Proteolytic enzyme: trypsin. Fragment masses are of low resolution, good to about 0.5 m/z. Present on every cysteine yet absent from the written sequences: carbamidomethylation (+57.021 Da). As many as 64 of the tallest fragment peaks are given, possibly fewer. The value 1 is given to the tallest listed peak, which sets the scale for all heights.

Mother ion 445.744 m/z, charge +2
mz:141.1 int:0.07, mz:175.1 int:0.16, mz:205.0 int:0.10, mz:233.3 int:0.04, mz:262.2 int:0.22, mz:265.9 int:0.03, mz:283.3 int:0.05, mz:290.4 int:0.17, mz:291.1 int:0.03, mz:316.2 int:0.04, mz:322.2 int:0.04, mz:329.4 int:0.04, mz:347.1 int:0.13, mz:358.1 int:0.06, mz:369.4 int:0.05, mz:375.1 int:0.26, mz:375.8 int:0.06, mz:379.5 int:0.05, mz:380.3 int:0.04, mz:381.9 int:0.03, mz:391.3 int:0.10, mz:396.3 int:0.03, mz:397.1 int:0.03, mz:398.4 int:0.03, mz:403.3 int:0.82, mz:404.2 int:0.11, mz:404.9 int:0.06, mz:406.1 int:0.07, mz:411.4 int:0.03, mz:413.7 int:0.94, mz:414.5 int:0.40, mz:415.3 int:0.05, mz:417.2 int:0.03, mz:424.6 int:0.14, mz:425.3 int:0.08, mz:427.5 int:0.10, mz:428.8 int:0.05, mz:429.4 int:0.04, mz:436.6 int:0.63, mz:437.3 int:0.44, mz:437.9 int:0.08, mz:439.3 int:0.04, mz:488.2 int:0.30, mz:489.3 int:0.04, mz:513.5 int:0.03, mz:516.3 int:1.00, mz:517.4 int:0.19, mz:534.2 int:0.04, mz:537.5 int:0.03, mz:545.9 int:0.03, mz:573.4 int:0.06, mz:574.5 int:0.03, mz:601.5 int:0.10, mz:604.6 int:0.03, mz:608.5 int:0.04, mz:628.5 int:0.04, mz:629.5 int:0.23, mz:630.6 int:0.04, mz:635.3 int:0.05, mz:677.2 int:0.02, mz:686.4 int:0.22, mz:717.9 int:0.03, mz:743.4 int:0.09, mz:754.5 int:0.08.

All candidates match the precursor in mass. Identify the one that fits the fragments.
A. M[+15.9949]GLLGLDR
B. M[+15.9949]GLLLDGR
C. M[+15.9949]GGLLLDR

The peptide is M[+15.9949]GGLLLDR (C). Matches among the b and y ions: 9 for A, 6 for B and 12 for C.

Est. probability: 99%
Marked peaks: {"175.1": "y1 +R", "290.4": "y2 +D", "403.3": "y3 +L", "516.3": "y4 +L", "629.5": "y5 +L", "686.4": "y6 +G", "743.4": "y7 +G", "205.0": "b2 +M[+15.9949]G", "262.2": "b3 +G", "375.1": "b4 +L", "488.2": "b5 +L", "601.5": "b6 +L", "347.1": "a4", "436.6": "precursor-H2O^2", "404.2": "y3 13C", "489.3": "b5 13C", "517.4": "y4 13C", "630.6": "y5 13C"}